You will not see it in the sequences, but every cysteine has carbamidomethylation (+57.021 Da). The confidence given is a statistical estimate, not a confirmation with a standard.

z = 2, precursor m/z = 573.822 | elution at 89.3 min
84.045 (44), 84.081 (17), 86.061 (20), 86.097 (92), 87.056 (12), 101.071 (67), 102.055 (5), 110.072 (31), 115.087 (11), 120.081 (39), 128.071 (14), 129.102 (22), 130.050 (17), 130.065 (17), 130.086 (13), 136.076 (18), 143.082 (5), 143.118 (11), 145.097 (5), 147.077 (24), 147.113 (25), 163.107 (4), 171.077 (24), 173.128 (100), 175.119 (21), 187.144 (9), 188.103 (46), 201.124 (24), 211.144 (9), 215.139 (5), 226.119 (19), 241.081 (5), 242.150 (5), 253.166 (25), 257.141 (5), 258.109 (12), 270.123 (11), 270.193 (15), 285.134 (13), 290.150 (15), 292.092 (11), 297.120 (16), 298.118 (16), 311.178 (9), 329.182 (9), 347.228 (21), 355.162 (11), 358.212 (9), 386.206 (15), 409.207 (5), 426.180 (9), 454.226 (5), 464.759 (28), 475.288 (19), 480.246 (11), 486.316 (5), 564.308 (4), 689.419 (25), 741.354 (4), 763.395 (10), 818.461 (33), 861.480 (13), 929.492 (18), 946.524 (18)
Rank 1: SLQETIQSLK
Match confidence: near certain
Competing matches: none
PTMs: none; Backbone bonds with an ion: 6 of 9; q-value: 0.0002; Source protein: Transmembrane protein 214 (Tmem214, Q8BM55); Location: 435-444; Measured neutral mass: 1145.629 Da; Residues the ladder does not order: S1-L2, T5-I6, S8-L9
Annotation:
84.045 44 E-H2O immonium
84.081 17 K-NH3 immonium
86.061 20 unknown
86.097 92 L/I immonium
87.056 12 unknown
101.071 67 Q immonium
102.055 5 E immonium
110.072 31 unknown
115.087 11 unknown
120.081 39 unknown
128.071 14 unknown
129.102 22 y1-H2O
130.050 17 unknown
130.065 17 unknown
130.086 13 y1-NH3
136.076 18 unknown
143.082 5 unknown
143.118 11 unknown
145.097 5 unknown
147.077 24 unknown
147.113 25 y1
163.107 4 unknown
171.077 24 unknown
173.128 100 a2
175.119 21 unknown
187.144 9 unknown
188.103 46 unknown
201.124 24 b2
211.144 9 unknown
215.139 5 unknown
226.119 19 unknown
241.081 5 unknown
242.150 5 unknown
253.166 25 unknown
257.141 5 unknown
258.109 12 unknown
270.123 11 unknown
270.193 15 unknown
285.134 13 unknown
290.150 15 unknown
292.092 11 unknown
297.120 16 unknown
298.118 16 unknown
311.178 9 unknown
329.182 9 b3
347.228 21 y3
355.162 11 unknown
358.212 9 unknown
386.206 15 unknown
409.207 5 unknown
426.180 9 unknown
454.226 5 unknown
464.759 28 y8-H2O++
475.288 19 y4
480.246 11 unknown
486.316 5 unknown
564.308 4 unknown
689.419 25 y6
741.354 4 unknown
763.395 10 unknown
818.461 33 y7
861.480 13 unknown
929.492 18 y8-NH3
946.524 18 y8

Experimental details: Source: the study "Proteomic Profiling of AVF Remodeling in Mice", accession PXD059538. The sample originates from Mus musculus. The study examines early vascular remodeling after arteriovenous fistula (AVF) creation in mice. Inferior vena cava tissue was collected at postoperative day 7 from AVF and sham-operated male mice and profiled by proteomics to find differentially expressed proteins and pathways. Conditions of this sample: material: inferior vena cava tissue; time: postoperative day 7. Protease used: trypsin. The peptides were measured on Q Exactive HF.